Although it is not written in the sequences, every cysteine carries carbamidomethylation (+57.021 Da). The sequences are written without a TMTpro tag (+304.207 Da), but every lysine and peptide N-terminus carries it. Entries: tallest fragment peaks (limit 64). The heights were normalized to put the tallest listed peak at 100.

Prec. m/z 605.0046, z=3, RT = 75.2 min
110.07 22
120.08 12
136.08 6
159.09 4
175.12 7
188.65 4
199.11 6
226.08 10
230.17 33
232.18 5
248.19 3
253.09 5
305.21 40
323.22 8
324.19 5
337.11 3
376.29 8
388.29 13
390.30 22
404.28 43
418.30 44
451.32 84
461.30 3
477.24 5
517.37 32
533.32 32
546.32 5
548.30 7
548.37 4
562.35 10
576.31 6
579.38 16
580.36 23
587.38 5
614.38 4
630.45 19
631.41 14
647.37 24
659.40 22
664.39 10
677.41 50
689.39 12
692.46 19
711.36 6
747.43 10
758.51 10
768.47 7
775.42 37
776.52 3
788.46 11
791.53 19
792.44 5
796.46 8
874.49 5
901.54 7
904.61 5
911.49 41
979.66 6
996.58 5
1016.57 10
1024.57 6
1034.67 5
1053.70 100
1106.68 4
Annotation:
| m/z | ion |
|---|---|
| 120.08 | imm. F |
| 305.21 | intact tag |
| 376.29 | a1 |
| 404.28 | b1 |
| 451.32 | y1 |
| 533.32 | b2 |
| 562.35 | y2-18 |
| 580.36 | y2 |
| 647.37 | b3 |
| 659.40 | y3-18 |
| 677.41 | y3 |
| 747.43 | a4 |
| 775.42 | b4 |
| 792.44 | y4 |
| 874.49 | b5 |
Best match: VENQVFDPEK
Posterior probability: 99%
Calculated monoisotopic mass: 1811.9915 Da | Precursor mass error: +0.3 ppm | Intensity explained: 40% | Backbone bonds with an ion: 9 of 9 | Protein match: Translocating chain-associated membrane protein 2 (Tram2, Q924Z5) | Protein's organism: Mus musculus | Stretches of unproven order: none

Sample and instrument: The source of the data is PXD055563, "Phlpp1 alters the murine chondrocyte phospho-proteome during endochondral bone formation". Species sampled: Mus musculus. Recorded for this sample: material: chondrocytes; extract: total protein (unenriched); fraction: 09. Proteins were digested with trypsin. Instrument of acquisition: Orbitrap Fusion Lumos.